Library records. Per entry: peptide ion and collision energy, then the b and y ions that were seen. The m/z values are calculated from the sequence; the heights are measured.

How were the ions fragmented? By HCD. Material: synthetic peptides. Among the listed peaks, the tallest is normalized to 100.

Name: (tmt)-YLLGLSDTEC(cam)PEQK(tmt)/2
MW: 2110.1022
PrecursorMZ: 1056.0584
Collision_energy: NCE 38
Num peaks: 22
376.276 43 y1
393.234 100 b1
504.334 38 y2
506.318 86 b2
619.402 40 b3
633.377 4 y3
676.423 43 b4
730.430 59 y4
789.507 18 b5
876.539 7 b6
890.460 20 y5
991.566 20 b7
1019.503 5 y6
1092.614 4 b8
1120.551 12 y7
1221.656 7 b9
1235.578 4 y8
1322.610 9 y9
1381.687 5 b10
1435.694 2 y10
1492.715 7 y11
1605.799 3 y12

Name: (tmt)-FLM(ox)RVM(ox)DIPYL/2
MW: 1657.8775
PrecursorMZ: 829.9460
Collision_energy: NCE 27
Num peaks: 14
295.165 8 y2
377.239 8 b1
392.218 95 y3
490.323 5 b2
505.302 17 y4
520.285 5 b6++
577.799 100 b7++
620.329 3 y5
634.341 87 b8++
682.867 18 b9++
764.399 55 b10++
1154.590 16 b7
1267.674 32 b8
1282.653 4 y10

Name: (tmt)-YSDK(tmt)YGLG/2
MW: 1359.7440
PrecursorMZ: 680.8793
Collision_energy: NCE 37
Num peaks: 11
189.123 2 y2
393.234 36 b1
476.779 20 b4++
480.266 16 b2
558.310 19 b5++
586.821 41 b6++
595.292 100 b3
643.363 15 b7++
766.466 54 y5
881.493 7 y6
968.525 25 y7

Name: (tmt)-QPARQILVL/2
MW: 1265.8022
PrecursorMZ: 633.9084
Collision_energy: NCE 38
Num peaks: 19
132.102 3 y1
231.170 15 y2
341.714 23 b4++
344.254 2 y3
358.229 82 b1
405.743 22 b5++
455.282 1 b2
462.285 41 b6++
518.827 100 b7++
526.319 10 b3
568.361 57 b8++
682.420 6 b4
741.498 2 y6
810.478 3 b5
812.535 2 y7
909.588 76 y8
923.562 7 b6
1036.646 11 b7
1135.715 2 b8

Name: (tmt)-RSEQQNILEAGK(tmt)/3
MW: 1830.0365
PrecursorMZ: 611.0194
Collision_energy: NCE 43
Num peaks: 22
193.639 2 b1++
217.152 1 y2++
237.155 2 b2++
301.677 12 b3++
365.706 10 b4++
376.276 13 y1
386.271 4 b1
429.735 35 b5++
433.297 35 y2
486.757 100 b6++
504.334 43 y3
543.299 13 b7++
599.841 4 b8++
602.346 9 b3
633.377 31 y4
664.362 3 b9++
730.405 6 b4
746.461 18 y5
858.463 6 b5
859.545 2 y6
972.506 17 b6
1085.590 2 b7

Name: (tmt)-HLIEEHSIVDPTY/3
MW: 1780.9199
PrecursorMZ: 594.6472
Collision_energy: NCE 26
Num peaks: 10
182.081 11 y1
380.182 1 y3
494.774 2 b6++
538.290 5 b7++
594.832 100 b8++
644.367 6 b9++
701.880 22 b10++
722.440 1 b4
750.406 2 b11++
800.930 3 b12++

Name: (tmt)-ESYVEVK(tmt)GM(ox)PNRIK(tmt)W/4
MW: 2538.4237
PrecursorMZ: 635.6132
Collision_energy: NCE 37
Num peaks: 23
205.097 17 y1
359.213 58 b1
416.274 8 y4++
446.245 33 b2
473.295 4 y5++
521.822 58 y6++
535.322 4 y9+++
562.355 100 y2
568.345 29 y10+++
595.339 4 y7++
609.308 67 b3
611.359 12 y11+++
622.338 21 b12+++
623.850 8 y8++
644.382 17 y12+++
647.376 54 b7++
675.439 50 y3
675.887 62 b8++
698.736 4 y13+++
708.377 42 b4
727.747 21 y14+++
837.419 50 b5
936.488 12 b6

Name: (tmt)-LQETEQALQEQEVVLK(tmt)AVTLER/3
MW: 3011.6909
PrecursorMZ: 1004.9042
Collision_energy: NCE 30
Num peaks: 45
175.119 88 y1
304.162 15 y2
343.254 68 b1
417.246 18 y3
471.313 36 b2
518.293 36 y4
523.332 16 y7++
579.874 23 y8++
600.355 49 b3
617.362 29 y5
629.408 23 y9++
678.942 64 y10++
688.399 67 y6
701.403 32 b4
743.464 20 y11++
807.493 89 y12++
830.446 52 b5
872.014 35 y13++
936.044 35 y14++
958.504 60 b6
992.586 53 y15++
1028.104 33 y16++
1029.541 100 b7
1045.657 46 y7
1092.134 49 y17++
1142.625 99 b8
1156.655 32 y18++
1158.741 69 y8
1163.157 88 b16++
1198.676 63 b17++
1207.179 72 y19++
1248.210 59 b18++
1257.809 76 y9
1270.684 44 b9
1271.700 67 y20++
1298.734 28 b19++
1335.729 83 y21++
1355.276 16 b20++
1356.878 29 y10
1399.727 48 b10
1419.797 92 b21++
1485.920 21 y11
1613.979 18 y12
1656.828 13 b12
1854.965 11 b14

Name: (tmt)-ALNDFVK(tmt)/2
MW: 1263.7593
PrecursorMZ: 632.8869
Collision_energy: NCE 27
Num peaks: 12
301.207 37 b1
376.276 43 y1
414.291 27 b2
475.344 13 y2
528.334 17 b3
622.413 90 y3
643.361 100 b4
737.440 12 y4
790.430 11 b5
851.482 21 y5
889.498 17 b6
964.567 17 y6

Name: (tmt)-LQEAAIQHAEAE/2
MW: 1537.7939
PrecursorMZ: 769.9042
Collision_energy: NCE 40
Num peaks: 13
148.060 4 y1
219.098 9 y2
343.254 16 b1
471.313 13 b2
556.236 6 y5
560.819 13 b8++
596.338 6 b9++
600.355 29 b3
660.859 3 b10++
671.393 44 b4
742.430 100 b5
855.514 40 b6
983.572 35 b7

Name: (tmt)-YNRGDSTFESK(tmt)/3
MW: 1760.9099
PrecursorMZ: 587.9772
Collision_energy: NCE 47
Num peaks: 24
332.192 16 b3++
360.703 3 b4++
370.213 2 y4++
376.276 64 y1
393.234 43 b1
418.217 84 b5++
461.733 6 b6++
463.308 100 y2
507.276 33 b2
512.256 5 b7++
550.277 5 y8++
585.791 5 b8++
592.350 55 y3
650.312 9 b9++
685.349 3 y10++
720.399 3 b4
739.419 23 y4
835.426 13 b5
840.466 5 y5
922.458 3 b6
927.498 8 y6
1023.506 2 b7
1099.547 4 y8
1299.617 4 b9

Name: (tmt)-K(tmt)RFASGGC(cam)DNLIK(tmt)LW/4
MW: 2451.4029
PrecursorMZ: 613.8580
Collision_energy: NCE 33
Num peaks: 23
205.097 19 y1
318.181 11 y2
388.241 1 b7+++
441.585 4 b8+++
479.927 44 b9+++
481.321 1 b4++
508.329 3 y6++
517.942 47 b10+++
553.348 1 b6++
555.636 7 b11+++
581.858 4 b7++
587.428 2 b1
661.874 4 b8++
675.439 54 y3
712.417 46 b13+++
719.387 65 b9++
750.112 7 b14+++
776.409 100 b10++
788.523 24 y4
832.951 17 b11++
889.493 3 b12++
901.607 2 y5
1015.650 1 y6

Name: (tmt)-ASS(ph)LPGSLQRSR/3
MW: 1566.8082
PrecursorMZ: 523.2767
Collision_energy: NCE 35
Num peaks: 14
175.119 53 y1
209.630 3 y3++
262.151 11 y2
273.659 3 y4++
301.207 20 b1
330.201 8 y5++
373.717 12 y6++
388.239 7 b2
402.228 7 y7++
450.754 100 y8++
507.296 71 y9++
546.311 6 y4
803.448 4 y7
900.501 8 y8

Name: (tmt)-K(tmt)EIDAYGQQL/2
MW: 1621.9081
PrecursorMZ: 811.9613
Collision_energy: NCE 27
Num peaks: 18
260.160 14 y2
388.219 2 y3
445.241 3 y4
508.313 6 b5++
587.428 3 b1
589.845 22 b6++
608.304 3 y5
618.355 7 b7++
679.341 7 y6
682.385 50 b8++
716.471 3 b2
746.414 100 b9++
829.555 4 b3
944.582 15 b4
1015.619 9 b5
1178.682 12 b6
1235.704 7 b7
1363.762 14 b8